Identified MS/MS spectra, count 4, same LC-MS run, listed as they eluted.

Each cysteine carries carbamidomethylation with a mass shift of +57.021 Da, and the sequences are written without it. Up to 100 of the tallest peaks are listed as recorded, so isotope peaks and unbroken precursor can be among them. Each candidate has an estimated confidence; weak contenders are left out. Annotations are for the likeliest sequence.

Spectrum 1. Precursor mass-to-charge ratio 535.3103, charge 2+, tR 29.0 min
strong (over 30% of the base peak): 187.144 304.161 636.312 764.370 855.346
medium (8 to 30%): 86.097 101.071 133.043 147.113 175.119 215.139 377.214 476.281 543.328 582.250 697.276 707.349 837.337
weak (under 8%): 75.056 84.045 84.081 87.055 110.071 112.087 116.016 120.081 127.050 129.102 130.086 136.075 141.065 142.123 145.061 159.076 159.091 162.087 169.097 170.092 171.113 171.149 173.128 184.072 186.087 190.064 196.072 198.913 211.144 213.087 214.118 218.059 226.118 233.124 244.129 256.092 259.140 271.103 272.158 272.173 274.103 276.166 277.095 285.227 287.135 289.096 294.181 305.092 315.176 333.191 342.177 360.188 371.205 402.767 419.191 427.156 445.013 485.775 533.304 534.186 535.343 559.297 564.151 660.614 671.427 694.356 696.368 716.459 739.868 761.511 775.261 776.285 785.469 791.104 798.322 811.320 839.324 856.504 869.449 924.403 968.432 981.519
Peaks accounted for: 147.113 [y1] | 333.191 [y2] | 543.328 [y4] | 272.173 [y4 2+] | 671.427 [y5] | 785.469 [y6] | 856.504 [y7] | 485.775 [y8 2+] | 214.118 [b2] | 129.102 [y1-H2O] | 130.086 [y1-NH3] | 304.161 [b6-NH3 2+] | 84.081 [immonium K-NH3] | 86.097 [immonium L/I] | 87.055 [immonium N] | 159.091 [immonium W]
Putative peptide: VNANKPIWK
Confidence: high
Close rivals: nothing close
Backbone bonds with an ion: 7 of 8
Looks chimeric with: TLGTDYDER/2 at m/z 535.24, with 175.119 [y1] | 215.139 [b2] | 272.158 [b3] | 419.191 [y3] | 582.250 [y4] | 697.276 [y5] | 798.322 [y6] | 855.346 [y7] | 968.432 [y8]

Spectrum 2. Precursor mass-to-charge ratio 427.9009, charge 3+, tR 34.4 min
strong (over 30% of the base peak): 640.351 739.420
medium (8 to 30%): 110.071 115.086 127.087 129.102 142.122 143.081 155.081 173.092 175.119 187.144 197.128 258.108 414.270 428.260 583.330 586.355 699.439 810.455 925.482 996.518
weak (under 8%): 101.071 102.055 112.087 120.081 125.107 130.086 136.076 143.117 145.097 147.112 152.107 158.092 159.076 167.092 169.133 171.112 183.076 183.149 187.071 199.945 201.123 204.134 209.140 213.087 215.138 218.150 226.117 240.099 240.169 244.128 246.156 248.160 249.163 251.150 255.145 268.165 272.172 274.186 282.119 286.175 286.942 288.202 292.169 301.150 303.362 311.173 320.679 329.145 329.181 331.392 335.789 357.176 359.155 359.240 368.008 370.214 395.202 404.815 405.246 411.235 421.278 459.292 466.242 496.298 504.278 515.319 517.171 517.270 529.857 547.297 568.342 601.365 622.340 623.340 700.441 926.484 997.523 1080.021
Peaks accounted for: 175.119 [y1] | 246.156 [y2] | 359.240 [y3] | 496.298 [y4] | 583.330 [y5] | 292.169 [y5 2+] | 640.351 [y6] | 320.679 [y6 2+] | 739.420 [y7] | 370.214 [y7 2+] | 810.455 [y8] | 925.482 [y9] | 996.518 [y10] | 215.138 [b2] | 286.175 [b3] | 158.092 [y1-NH3] | 622.340 [y6-H2O] | 197.128 [b2-H2O] | 268.165 [b3-H2O] | 187.144 [a2] | 115.086 [int. AA-CO] | 143.081 [int. AA] | 143.117 [int. AV-CO] | 145.097 [int. TA-CO] | 159.076 [int. AD-CO] | 171.112 [int. AV] | 173.092 [int. TA] | 187.071 [int. AD] | 226.117 [int. TAA-H2O] | 244.128 [int. TAA] | 251.150 [int. HI] | 258.108 [int. AAD] | 282.119 [int. GSH] | 329.145 [int. AADA] | 357.176 [int. ADAV] | 359.155 [int. TAAD] | 395.202 [int. GSHI] | 110.071 [immonium H] | 112.087 [immonium R-NH3] | 623.340 [y6-H2O isotope] | 926.484 [y9 isotope] | 997.523 [y10 isotope]
Putative peptide: LTAADAVGSHIAR
Confidence: very high
Close rivals: nothing close
Backbone bonds with an ion: 11 of 12
Looks chimeric with: GPLATPIGK/2 at m/z 427.26, with 147.112 [y1] | 155.081 [b2] | 204.134 [y2] | 414.270 [y4] | 515.319 [y5] | 586.355 [y6] | 699.439 [y7]

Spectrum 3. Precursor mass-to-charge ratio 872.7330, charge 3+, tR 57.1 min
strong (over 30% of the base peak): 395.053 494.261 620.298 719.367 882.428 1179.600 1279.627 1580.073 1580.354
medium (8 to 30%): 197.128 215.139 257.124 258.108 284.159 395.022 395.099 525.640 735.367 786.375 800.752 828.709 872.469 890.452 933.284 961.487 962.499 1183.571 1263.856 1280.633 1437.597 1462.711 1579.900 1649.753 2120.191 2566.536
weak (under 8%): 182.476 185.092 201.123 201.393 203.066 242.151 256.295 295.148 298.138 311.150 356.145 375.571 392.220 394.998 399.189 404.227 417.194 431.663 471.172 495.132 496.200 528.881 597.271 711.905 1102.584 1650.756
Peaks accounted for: 404.227 [y4] | 620.298 [y6] | 719.367 [y7] | 882.428 [y8] | 1179.600 [y11] | 1649.753 [y15] | 203.066 [b2] | 417.194 [b4] | 597.271 [b11 2+] | 1437.597 [b13] | 298.138 [b3-H2O] | 399.189 [b4-H2O] | 356.145 [int. PEE] | 471.172 [int. PEED] | 1650.756 [y15 isotope]
Putative peptide: DSITGSDYKPEEDPSIYVSEATGR
Confidence: high
Close rivals: nothing close
Backbone bonds with an ion: 9 of 23

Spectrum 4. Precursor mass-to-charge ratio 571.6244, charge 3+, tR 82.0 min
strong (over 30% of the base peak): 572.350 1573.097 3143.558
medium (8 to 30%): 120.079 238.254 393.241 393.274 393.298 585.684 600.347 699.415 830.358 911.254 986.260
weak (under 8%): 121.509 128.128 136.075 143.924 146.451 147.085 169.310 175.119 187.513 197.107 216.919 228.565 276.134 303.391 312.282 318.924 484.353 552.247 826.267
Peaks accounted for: 175.119 [y1] | 600.347 [y5] | 699.415 [y6] | 552.247 [b4] | 120.079 [immonium F] | 136.075 [immonium Y]
Putative peptide: (+42.01)-AFQYEYAVVSQIPR
Confidence: high
Close rivals: nothing close
Backbone bonds with an ion: 4 of 13

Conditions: The sample comes from Schistosoma mansoni. Dissected worm fragments were sonicated, denatured with RapiGest, reduced, alkylated and trypsin-digested; 700 ng of peptides per run were separated over a 90 min gradient on a Q Exactive HF in positive mode with Top16 DDA. Experimental condition: material: esophageal fragment of adult worm; time: adult, 45 days after mouse infection. Cleavage enzyme: trypsin. Instrument of acquisition: Q Exactive HF.